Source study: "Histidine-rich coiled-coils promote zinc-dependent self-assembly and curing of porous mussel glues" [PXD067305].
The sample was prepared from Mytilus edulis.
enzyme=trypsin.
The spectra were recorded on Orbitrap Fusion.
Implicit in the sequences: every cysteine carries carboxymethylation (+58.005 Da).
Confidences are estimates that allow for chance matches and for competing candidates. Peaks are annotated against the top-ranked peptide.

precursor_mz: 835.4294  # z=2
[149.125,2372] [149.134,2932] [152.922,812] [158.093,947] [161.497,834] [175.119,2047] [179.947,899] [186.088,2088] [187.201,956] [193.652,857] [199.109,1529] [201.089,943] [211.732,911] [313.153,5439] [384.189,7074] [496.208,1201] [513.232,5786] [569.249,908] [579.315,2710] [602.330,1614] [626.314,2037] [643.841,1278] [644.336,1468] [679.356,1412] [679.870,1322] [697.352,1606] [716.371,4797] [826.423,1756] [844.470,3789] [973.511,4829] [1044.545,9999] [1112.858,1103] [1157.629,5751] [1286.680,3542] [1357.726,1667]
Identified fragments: 158.093 y1-NH3; 175.119 y1; 186.088 AN internal; 199.109 b2; 201.089 AE internal; 313.153 b3; 384.189 b4; 496.208 b5-NH3; 513.232 b5; 579.315 y10^2; 602.330 y5; 626.314 b6; 643.841 y11^2; 679.356 y12^2; 697.352 b7; 716.371 y6; 826.423 prec-H2O^2; 844.470 y7; 973.511 y8; 1044.545 y9; 1157.629 y10; 1286.680 y11; 1357.726 y12
Ranked matches:
#1 (+27.99)-VANAELAEKNANLER (prob. 0.90)
Chemical formula: C69H116N22O26
Monoisotopic mass: 1668.8431 Da
Mass error: +0.7 ppm
Protein: Paramyosin (MEDL_24660, A0A8S3RM96)
Location: 412-426
Protein's organism: Mytilus edulis